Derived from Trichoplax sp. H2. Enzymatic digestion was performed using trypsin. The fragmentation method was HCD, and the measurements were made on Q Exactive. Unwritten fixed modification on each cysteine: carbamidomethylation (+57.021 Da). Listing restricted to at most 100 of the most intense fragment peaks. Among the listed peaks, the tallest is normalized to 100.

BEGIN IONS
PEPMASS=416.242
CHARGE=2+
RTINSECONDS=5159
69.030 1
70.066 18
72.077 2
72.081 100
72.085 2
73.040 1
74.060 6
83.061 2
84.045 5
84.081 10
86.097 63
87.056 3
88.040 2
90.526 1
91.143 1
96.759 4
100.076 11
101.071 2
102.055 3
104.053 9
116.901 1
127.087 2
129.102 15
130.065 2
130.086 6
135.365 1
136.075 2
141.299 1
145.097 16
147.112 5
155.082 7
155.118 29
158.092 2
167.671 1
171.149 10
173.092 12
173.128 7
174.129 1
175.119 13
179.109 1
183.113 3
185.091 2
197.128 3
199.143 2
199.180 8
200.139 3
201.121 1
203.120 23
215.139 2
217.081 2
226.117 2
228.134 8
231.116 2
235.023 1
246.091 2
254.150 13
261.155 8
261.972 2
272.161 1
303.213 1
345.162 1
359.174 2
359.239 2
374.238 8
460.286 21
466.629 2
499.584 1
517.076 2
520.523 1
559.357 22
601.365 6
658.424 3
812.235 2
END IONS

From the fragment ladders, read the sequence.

The precursor at m/z 416.242, charge 2+, has a neutral mass of 830.469 Da.

The y series goes from the C-terminus, and its starting value is water plus a proton (19.018):
y1 147.112: +128.094 = K
y2 261.155: +114.043 = N
y3 374.238: +113.083 = L/I
y5 601.365: +227.127 = possibly A + R, or L/I + N, or Q + V
From: last y ion; to: whole peptide (MH+); difference: 230.11 = possibly M + V

b ions in order from the N-terminus, measured from a proton (1.007):
b2 231.116: +230.109 = possibly E + T, or M + V
b3 345.162: +114.046 = N

b 345.162 plus y 374.238 differs from the neutral mass plus two protons by 113.08 = L/I

So far the sequence reads [gap 230.109]NLLNK, with masses in place of the unread parts. Any L could be I.

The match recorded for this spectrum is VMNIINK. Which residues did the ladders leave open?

230.109 Da is VM, whose residues add up to 230.109.
Peptide mass: 830.468 Da (calculated).

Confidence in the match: 90%
Matched peaks: 72.081: immonium V | 86.097: immonium L/I | 203.120: a2 | 129.102: y1-H2O | 84.081: immonium K-NH3 | 104.053: immonium M | 374.238: y3 | 261.155: y2 | 228.134: NI internal | 130.086: y1-NH3 | 601.365: y5 | 147.112: y1 | 200.139: NI-CO internal | 87.056: immonium N | 231.116: b2 | 359.174: MNI internal | 246.091: MN internal | 345.162: b3
Probably mixed in: ATVVTLAR [z=2] - 173.092: b2 | 175.119: y1 | 272.161: b3 | 359.239: y3 | 460.286: y4 | 559.357: y5 | 658.424: y6